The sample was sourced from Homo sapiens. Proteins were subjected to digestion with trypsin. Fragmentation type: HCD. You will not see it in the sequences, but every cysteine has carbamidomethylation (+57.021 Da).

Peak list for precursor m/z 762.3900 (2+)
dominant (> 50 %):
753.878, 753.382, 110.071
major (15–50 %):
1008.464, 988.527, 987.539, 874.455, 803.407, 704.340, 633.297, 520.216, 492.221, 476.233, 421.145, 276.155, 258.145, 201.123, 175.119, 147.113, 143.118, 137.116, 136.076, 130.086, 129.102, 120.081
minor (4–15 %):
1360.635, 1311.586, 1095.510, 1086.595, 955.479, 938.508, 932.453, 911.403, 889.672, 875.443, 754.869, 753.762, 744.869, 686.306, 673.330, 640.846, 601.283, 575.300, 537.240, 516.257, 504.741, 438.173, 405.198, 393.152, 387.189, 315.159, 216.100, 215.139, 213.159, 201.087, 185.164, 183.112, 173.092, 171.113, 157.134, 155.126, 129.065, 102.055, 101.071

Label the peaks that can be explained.
a1 101.071; E immonium 102.055; H immonium 110.071; y1-H2O 129.102; y1-NH3 130.086; int. AV-CO 143.118; y1 147.113; int. AV 171.113; int. AE-CO 173.092; int. VL-CO 185.164; int. AE 201.087; int. VL 213.159; a2 216.100; y2-H2O 258.145; y2 276.155; y3-H2O 387.189; y3 405.198; b4-NH3 421.145; b4 438.173; y4 476.233; b10-NH3²⁺ 516.257; b5-NH3 520.216; b5 537.240; y5 575.300; b6-NH3 633.297; y12²⁺ 640.846; y6 704.340; prec-H2O²⁺ 753.382; prec-NH3²⁺ 753.878; y7 803.407; y8 874.455; b9-NH3 932.453; y9 987.539; y10 1086.595; b13-NH3 1360.635

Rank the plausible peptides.
1. QDGHVLAVEVAEEK (very high)

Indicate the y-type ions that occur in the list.
y1, y2, y3, y4, y5, y6, y7, y8, y9, y10 and y12.

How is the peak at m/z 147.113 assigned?
At m/z 147.113 the ion is y1, which denotes the last residue (K), charge 1+.